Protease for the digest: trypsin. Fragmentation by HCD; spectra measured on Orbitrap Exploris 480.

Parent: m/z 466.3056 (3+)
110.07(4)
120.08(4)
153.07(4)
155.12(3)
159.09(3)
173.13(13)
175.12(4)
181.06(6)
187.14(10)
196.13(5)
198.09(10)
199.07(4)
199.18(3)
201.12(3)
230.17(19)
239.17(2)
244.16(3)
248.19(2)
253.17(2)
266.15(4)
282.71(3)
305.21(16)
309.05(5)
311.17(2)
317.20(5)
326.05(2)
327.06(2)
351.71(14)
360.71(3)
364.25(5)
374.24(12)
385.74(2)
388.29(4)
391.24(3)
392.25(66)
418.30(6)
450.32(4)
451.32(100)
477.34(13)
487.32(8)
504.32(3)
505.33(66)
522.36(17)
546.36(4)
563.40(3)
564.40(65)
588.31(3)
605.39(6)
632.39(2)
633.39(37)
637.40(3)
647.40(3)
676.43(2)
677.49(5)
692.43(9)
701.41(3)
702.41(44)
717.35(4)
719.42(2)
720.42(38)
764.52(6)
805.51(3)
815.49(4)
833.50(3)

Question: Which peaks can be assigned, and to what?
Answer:
m/z 451.32: y(1)+
m/z 564.40: y(2)+
m/z 282.71: y(2)++
m/z 677.49: y(3)+
m/z 764.52: y(4)+
m/z 392.25: b(1)+
m/z 505.33: b(2)+
m/z 633.39: b(3)+
m/z 720.42: b(4)+
m/z 833.50: b(5)+
m/z 487.32: b(2)-H2O+
m/z 702.41: b(4)-H2O+
m/z 815.49: b(5)-H2O+
m/z 364.25: a(1)+
m/z 477.34: a(2)+
m/z 605.39: a(3)+
m/z 692.43: a(4)+
m/z 805.51: a(5)+
m/z 173.13: int SL-CO
m/z 201.12: int SL
m/z 305.21: tag ion

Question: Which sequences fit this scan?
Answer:
* (tmtpro)-SLQSLLK(tmtpro) 0.90
* (tmtpro)-SLQSLIK(tmtpro) 0.05
Leucine and isoleucine cannot be told apart here.

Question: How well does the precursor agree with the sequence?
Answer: Using the theoretical m/z of 466.3055, one obtains an error of +0.2 ppm.

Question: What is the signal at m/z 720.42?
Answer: Peak at m/z 720.42, assigned b(4)+: the first 4 residues (SLQS), charge 1+.

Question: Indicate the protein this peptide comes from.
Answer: Myosin-6 (MYH6, P13533), residues 1647 to 1653; it is shared, with other genes numbering 2.

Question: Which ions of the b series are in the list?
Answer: b1, b2, b3, b4 and b5.